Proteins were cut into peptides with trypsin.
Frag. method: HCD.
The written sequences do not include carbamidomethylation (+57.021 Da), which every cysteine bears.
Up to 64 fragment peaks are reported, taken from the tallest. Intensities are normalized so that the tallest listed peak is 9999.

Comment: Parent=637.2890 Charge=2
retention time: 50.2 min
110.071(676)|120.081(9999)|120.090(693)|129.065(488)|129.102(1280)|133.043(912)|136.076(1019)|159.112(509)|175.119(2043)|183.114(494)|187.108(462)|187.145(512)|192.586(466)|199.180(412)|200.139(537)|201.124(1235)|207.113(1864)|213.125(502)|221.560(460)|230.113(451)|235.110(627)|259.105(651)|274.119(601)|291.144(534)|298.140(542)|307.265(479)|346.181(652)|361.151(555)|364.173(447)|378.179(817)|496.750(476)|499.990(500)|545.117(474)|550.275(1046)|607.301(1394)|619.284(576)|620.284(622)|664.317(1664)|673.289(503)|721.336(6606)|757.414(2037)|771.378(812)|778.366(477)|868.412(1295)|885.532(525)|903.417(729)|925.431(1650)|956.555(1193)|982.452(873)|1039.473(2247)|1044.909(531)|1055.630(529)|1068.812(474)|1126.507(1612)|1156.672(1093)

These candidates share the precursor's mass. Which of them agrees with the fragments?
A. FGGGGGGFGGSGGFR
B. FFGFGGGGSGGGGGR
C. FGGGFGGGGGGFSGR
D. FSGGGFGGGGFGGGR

D; FSGGGFGGGGFGGGR. b and y ions matched: 2 for A, 3 for B, 2 for C and 12 for D.

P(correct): 99%
Marked peaks: immonium F at 120.081, y9 at 721.336, y13 at 1039.473, y1 at 175.119, a2 at 207.113, y8 at 664.317, y11 at 925.431, y14 at 1126.507, y7 at 607.301, y10 at 868.412, y6 at 550.275, y12 at 982.452, y4 at 346.181, internal SGGG at 259.105, b2 at 235.110, b3-H2O at 274.119